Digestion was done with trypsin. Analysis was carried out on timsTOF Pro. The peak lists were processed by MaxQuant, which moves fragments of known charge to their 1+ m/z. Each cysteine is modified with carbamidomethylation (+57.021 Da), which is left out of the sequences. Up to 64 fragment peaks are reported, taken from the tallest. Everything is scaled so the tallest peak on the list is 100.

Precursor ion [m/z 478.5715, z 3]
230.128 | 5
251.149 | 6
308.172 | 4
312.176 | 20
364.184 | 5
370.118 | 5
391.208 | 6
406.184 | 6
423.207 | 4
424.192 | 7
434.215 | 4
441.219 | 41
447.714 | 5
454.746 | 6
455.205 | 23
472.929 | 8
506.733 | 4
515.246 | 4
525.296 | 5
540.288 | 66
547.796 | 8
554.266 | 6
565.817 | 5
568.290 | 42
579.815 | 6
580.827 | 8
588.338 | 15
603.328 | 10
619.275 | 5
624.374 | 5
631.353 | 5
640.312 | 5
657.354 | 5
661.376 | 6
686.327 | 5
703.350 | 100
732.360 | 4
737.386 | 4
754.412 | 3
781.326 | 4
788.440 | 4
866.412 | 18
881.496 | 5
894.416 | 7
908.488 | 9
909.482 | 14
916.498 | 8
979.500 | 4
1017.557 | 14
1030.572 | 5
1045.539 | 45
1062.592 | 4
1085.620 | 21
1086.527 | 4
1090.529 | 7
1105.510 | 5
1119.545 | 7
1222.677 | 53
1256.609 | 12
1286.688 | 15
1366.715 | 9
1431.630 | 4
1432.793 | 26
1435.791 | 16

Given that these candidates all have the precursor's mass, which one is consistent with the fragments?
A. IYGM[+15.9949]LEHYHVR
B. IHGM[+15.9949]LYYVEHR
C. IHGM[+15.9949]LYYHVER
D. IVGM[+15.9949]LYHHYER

B fits best. Matching b and y ions: 0 for A, 12 for B, 10 for C and 0 for D.

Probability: 0.99
Labelled peaks:
  251.149 b2
  308.172 b3
  312.176 y2
  391.208 b4-CH4SO
  423.207 y3-H2O
  424.192 y3-NH3
  441.219 y3
  447.714 b7 2+
  455.205 b4
  540.288 y4
  568.290 b5
  686.327 y5-NH3
  703.350 y5
  866.412 y6
  894.416 b7
  979.500 y7
  1256.609 y10-CH4SO